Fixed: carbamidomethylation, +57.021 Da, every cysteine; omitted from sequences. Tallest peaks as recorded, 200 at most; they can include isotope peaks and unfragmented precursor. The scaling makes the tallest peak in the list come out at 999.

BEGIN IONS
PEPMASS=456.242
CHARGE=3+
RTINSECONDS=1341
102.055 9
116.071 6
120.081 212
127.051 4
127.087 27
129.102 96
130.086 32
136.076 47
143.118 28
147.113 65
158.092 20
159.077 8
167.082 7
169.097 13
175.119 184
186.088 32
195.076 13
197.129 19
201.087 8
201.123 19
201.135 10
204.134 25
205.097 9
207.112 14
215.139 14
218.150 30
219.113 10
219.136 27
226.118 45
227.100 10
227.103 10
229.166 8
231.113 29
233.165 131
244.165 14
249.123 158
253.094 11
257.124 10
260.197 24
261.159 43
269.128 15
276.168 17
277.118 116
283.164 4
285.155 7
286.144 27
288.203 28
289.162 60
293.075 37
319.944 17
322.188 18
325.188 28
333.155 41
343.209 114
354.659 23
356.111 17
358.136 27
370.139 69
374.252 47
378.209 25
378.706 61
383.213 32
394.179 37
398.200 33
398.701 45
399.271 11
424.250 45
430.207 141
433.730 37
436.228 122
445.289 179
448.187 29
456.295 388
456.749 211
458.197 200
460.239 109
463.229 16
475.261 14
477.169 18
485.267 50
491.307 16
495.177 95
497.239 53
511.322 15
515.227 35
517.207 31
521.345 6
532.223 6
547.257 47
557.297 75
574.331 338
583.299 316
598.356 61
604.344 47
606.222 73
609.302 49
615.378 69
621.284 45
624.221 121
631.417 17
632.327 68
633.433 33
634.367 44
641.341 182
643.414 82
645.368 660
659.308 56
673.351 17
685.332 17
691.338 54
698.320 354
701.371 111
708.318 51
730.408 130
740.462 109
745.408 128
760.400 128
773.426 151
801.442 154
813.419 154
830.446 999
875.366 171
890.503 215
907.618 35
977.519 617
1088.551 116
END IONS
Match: IFEFGQAEAAKR
Certainty: 99%
PTMs: none | Elemental formula: C62H95N17O18 | Monoisotopic mass: 1365.7041 Da | Explained intensity: 42% | Bonds covered: 9 of 11 | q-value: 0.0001 | Protein's organism: Chlamydomonas reinhardtii | Observed mass: 1365.704 Da
Identified fragments: 175.119 [y1], 374.252 [y3], 445.289 [y4], 574.331 [y5], 645.368 [y6], 773.426 [y7], 830.446 [y8], 977.519 [y9], 261.159 [b2], 158.092 [y1-NH3], 378.209 [y7-H2O 2+], 378.706 [y7-NH3 2+], 813.419 [y8-NH3], 1088.551 [y10-H2O], 233.165 [a2], 186.088 [internal GQ], 201.087 [internal AE], 205.097 [internal FG], 249.123 [internal FE-CO], 257.124 [internal GQA], 277.118 [internal FE], 333.155 [internal FGQ], 102.055 [imm E], 120.081 [imm F]

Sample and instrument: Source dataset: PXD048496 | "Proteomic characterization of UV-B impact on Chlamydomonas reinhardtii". Source species: Chlamydomonas reinhardtii. The sample: material: cells, membrane-enriched pellet; treatment: control (UV-B blocked); time: 16 h; medium: High Salt Medium. Protease: trypsin. Instrument | Q Exactive HF.